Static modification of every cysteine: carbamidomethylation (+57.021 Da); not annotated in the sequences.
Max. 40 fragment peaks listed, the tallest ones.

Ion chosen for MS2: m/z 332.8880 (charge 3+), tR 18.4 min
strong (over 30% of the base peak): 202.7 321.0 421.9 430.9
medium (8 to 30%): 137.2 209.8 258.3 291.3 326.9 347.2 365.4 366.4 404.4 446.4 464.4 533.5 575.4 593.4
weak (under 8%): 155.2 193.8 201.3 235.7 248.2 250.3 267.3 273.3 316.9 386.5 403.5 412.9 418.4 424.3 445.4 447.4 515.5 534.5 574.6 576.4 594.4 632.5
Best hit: K[+8.0142]EVVELK[+8.0142]K[+8.0142]
Certainty: almost certain
Modified residues: a heavy SILAC label on K1, a heavy SILAC label on K7 and a heavy SILAC label on K8
Chemical formula: C26[13C]18H81N5[15N]6O13
Matched intensity: 83%
Protein: Small ribosomal subunit protein uS2 (rpsB, A6QGF6)
Protein's organism: Staphylococcus aureus
Assigned peaks: y1-H2O = 137.2, y1 = 155.2, y3++ = 202.7, b2-H2O = 248.2, y4-H2O++ = 258.3, y4++ = 267.3, y2-H2O = 273.3, y2 = 291.3, y5++ = 316.9, prec-H2O+++ = 326.9, b3-H2O = 347.2, b3 = 365.4, y6++ = 366.4, y3-H2O = 386.5, y3 = 404.4, b7++ = 421.9, y7++ = 430.9, b4-H2O = 446.4, b4 = 464.4, y4-H2O = 515.5, y4 = 533.5, y4 13C = 534.5, b5-H2O = 575.4, b5 = 593.4, b5 13C = 594.4, y5 = 632.5

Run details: The sample material stems from Staphylococcus aureus subsp. aureus str. Newman. The enzyme used for digestion was trypsin. Which fragmentation method? CID. Low-resolution MS/MS; allow 0.5 m/z on fragment masses.